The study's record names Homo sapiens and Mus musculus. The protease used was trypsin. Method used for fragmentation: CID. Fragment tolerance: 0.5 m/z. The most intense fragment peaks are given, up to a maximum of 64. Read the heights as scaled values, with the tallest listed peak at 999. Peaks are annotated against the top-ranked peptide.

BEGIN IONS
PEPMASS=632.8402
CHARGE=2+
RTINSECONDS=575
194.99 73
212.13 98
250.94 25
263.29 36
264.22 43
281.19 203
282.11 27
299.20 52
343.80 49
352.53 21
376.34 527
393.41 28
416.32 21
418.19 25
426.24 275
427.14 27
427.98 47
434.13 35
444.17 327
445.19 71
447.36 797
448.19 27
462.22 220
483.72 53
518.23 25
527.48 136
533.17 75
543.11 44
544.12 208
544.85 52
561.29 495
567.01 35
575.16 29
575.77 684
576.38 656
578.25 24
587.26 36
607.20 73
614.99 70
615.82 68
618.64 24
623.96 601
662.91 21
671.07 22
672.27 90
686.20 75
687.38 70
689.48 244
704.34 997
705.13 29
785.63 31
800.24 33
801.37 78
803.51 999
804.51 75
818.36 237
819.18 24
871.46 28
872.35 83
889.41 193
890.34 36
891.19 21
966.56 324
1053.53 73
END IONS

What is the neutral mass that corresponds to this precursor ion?
Subtract 1.00728 from the m/z and multiply the result by 2: 1263.666 Da.

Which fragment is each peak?
y1 = 376.34 | y2 = 447.36 | y3 = 576.38 | y4 = 704.34 | y5 = 803.51 | y6 = 966.56 | y7 = 1053.53 | y7++ = 527.48 | y8++ = 575.77 | b2 = 212.13 | b3 = 299.20 | b4 = 462.22 | b5 = 561.29 | b6 = 689.48 | b7 = 818.36 | b8 = 889.41 | b3-H2O = 281.19 | b4-H2O = 444.17 | b5-NH3 = 544.12 | b6-NH3 = 672.27 | b7-NH3 = 801.37 | b8-H2O = 871.46 | b8-NH3 = 872.35 | prec-H2O++ = 623.96 | y2 iso1 = 448.19 | y5 iso1 = 804.51 | b7 iso1 = 819.18 | b8 iso1 = 890.34

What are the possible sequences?
NPSYVQEAK[+229.1629] (confidence 99%)

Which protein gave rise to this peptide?
Glycerophosphocholine phosphodiesterase GPCPD1 (Gpcpd1, Q8C0L9, Mus musculus), residues 571 to 579.